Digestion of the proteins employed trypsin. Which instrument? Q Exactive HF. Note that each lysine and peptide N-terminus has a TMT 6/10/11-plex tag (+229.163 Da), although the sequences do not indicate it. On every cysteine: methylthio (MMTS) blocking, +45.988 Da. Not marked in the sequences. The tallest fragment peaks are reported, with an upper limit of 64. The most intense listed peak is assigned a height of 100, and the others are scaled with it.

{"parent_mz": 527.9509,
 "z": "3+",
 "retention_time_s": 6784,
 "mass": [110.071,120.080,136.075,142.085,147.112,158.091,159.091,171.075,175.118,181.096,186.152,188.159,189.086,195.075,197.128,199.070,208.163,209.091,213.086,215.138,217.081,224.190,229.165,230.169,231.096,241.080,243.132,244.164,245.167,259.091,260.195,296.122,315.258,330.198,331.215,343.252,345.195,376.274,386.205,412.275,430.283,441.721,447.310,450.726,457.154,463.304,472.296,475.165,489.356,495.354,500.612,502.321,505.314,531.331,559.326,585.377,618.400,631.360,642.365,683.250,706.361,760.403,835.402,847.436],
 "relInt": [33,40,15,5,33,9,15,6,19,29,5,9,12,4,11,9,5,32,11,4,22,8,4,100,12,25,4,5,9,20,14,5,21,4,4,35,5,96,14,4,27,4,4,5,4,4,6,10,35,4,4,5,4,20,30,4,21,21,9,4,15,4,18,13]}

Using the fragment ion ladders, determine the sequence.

The precursor, m/z 527.9509 with charge state 3+, has neutral mass 1580.831 Da.

Beginning at water plus a proton (19.018), read the y ions from the C-terminus:
y1 376.274: +357.256 = K(+229.16)
y2 489.356: +113.082 = L/I
y3 618.400: +129.044 = E
Spacing between the final y ion and MH+: 963.44 = residues not identified by this step

From a start of one proton (1.007), the b ions read from the N-terminal end:
b1 343.252: +342.245 = L/I with the terminal +229.16
b2 430.283: +87.031 = S
b3 559.326: +129.043 = E
b4 706.361: +147.035 = M(+15.99)
b5 835.402: +129.041 = E

Joining the ladders at b 835.402 and y 618.400: 129.04 = E

ISEM(+15.99)EEELK matches; calculated mass 1580.837 Da. Telling L from I takes more than these masses.

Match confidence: 0.99
Fragment matches: 230.17 cleaved tag, 315.26 a1, 343.25 b1, 376.27 y1, 412.28 b2-H2O, 430.28 b2, 489.36 y2, 531.33 a3, 559.33 b3, 618.40 y3, 642.37 b4-CH4SO, 706.36 b4, 835.40 b5